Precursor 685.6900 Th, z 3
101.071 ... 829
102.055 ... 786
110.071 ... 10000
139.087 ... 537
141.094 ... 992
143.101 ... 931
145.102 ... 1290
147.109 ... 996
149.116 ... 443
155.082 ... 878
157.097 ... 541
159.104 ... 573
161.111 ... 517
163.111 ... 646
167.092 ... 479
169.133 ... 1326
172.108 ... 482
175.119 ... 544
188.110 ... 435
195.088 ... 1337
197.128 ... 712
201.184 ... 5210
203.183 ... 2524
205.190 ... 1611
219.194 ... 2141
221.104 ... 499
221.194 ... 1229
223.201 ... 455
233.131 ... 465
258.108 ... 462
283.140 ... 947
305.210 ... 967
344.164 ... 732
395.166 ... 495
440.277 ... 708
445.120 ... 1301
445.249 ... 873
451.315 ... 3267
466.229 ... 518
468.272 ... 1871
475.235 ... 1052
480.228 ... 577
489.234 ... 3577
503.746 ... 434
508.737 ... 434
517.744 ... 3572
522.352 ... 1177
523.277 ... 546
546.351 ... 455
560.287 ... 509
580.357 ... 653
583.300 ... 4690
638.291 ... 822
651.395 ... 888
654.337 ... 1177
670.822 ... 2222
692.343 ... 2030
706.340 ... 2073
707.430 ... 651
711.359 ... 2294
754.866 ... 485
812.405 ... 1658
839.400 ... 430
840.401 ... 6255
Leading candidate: (itraq8)-YDAGEHGLQEAEK(itraq8)
How sure: very strong
Calculated monoisotopic mass: 2054.0530 Da; Mass error: -2.4 ppm; Protein: Ubiquitin carboxyl-terminal hydrolase 7 (Usp7, Q4VSI4); Protein positions: 380-392; Neutral mass: 2054.048 Da; Order not fixed by the main ion series: L8-E10
Ions assigned: {"101.071": "imm Q", "102.055": "imm E", "110.071": "imm H", "167.092": "int(HG-CO)", "195.088": "int(HG)", "258.108": "int(QE)", "305.210": "tag ion", "395.166": "int(AGEH)", "440.277": "a1+", "451.315": "y1+", "468.272": "b1+", "480.228": "b6-H2O++", "489.234": "b6++", "508.737": "b7-H2O++", "517.744": "b7++", "580.357": "y2+", "583.300": "b2+", "651.395": "y3+", "654.337": "b3+", "711.359": "b4+", "812.405": "a5+", "840.401": "b5+"}

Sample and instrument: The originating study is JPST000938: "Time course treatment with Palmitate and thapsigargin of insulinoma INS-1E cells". Species of origin: Rattus rattus. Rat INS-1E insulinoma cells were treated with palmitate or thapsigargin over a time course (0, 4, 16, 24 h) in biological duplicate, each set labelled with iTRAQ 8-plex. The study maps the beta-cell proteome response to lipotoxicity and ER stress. Recorded for this sample: material: INS-1E insulinoma cells; strain: INS-1E. The proteins were cleaved with trypsin. The fragmentation method was HCD, and the measurements were made on LTQ Orbitrap Velos.